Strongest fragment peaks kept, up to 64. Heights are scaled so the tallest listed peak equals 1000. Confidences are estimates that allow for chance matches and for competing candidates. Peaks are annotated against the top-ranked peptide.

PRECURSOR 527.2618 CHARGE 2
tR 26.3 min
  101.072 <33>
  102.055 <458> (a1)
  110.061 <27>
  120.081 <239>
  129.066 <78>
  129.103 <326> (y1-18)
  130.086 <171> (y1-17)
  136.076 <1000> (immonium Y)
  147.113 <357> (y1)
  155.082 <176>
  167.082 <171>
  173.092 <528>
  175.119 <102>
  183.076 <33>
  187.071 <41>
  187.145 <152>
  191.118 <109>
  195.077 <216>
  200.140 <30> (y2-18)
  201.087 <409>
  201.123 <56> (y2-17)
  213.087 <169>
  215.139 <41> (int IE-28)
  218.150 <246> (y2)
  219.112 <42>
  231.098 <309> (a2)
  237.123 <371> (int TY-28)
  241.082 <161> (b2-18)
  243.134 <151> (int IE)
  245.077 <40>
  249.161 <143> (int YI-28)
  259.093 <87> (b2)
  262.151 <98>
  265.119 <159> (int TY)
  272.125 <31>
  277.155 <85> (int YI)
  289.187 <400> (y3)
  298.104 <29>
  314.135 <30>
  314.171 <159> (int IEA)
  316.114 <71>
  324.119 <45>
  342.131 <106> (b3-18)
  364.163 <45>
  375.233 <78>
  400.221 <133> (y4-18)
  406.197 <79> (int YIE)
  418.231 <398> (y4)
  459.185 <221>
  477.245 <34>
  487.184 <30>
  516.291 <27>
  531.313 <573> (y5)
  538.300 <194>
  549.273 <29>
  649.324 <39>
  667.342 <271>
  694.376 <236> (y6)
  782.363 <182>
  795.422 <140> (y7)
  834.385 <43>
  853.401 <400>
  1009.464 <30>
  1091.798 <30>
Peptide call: EETYIEAAK
Probability correct: 0.99
Runners-up: n/a
Modifications: none
Formula: C46H72N10O18
Monoisotopic mass: 1052.5026 Da
Cleavages seen: 7 of 8
Stretches of unproven order: none
Probably co-isolated: AEADEYISR, 2+, precursor 527.25. Ions: y1 175.119, b2 201.087, y2 262.151, b3 272.125, y3 375.233, y4 538.300, y5 667.342, y6 782.363, y7 853.401

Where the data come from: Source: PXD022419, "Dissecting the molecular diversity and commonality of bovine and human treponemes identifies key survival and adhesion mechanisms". Sample details: organism: Treponema pedis; material: cell pellet. Digestion: trypsin. MS used: Q Exactive.